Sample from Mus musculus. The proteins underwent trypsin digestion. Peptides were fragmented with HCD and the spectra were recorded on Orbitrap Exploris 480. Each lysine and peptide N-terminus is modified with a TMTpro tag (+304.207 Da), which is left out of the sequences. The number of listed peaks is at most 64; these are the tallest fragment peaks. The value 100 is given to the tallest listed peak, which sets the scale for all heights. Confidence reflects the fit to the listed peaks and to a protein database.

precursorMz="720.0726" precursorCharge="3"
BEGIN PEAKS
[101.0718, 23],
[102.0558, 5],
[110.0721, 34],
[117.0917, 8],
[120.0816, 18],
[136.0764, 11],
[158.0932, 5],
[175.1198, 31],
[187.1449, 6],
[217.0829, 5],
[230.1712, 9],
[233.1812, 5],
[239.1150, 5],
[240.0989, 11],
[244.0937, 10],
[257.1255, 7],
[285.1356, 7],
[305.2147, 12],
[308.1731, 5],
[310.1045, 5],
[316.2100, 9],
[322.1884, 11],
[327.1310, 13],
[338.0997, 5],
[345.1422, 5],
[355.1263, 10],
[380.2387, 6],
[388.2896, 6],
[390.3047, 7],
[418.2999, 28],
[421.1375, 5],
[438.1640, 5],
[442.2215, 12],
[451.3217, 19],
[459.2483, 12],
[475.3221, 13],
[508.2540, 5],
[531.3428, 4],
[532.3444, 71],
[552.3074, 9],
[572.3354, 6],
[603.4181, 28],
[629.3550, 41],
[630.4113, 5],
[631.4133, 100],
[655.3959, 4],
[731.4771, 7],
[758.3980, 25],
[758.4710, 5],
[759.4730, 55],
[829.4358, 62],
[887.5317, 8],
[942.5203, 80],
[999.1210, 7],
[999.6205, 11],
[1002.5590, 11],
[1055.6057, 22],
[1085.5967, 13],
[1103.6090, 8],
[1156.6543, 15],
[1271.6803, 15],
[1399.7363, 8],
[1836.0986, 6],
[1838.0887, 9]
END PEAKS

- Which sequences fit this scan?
  IGGVQQDTILAEGLHFR
Chance of being right: 99%

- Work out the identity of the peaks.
  101.0718 immonium Q | 102.0558 immonium E | 110.0721 immonium H | 120.0816 immonium F | 158.0932 y(1)-NH3 | 175.1198 y(1) | 217.0829 internal DT | 244.0937 internal QD | 257.1255 internal QQ | 285.1356 internal HF | 305.2147 intact tag | 308.1731 internal GLH | 322.1884 y(2) | 327.1310 internal QDT-H2O | 345.1422 internal QDT | 390.3047 a(1) | 418.2999 b(1) | 442.2215 y(3)-NH3 | 459.2483 y(3) | 475.3221 b(2) | 532.3444 b(3) | 572.3354 y(4) | 603.4181 a(4) | 629.3550 y(5) | 631.4133 b(4) | 731.4771 a(5) | 758.3980 y(6) | 759.4730 b(5) | 829.4358 y(7) | 887.5317 b(6) | 942.5203 y(8) | 1002.5590 b(7) | 1055.6057 y(9) | 1085.5967 b(8)-H2O | 1103.6090 b(8) | 1156.6543 y(10) | 1271.6803 y(11) | 1399.7363 y(12)

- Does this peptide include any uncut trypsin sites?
  The peptide contains none.

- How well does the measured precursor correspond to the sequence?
  Theoretical m/z 720.0695; mass error +4.3 ppm.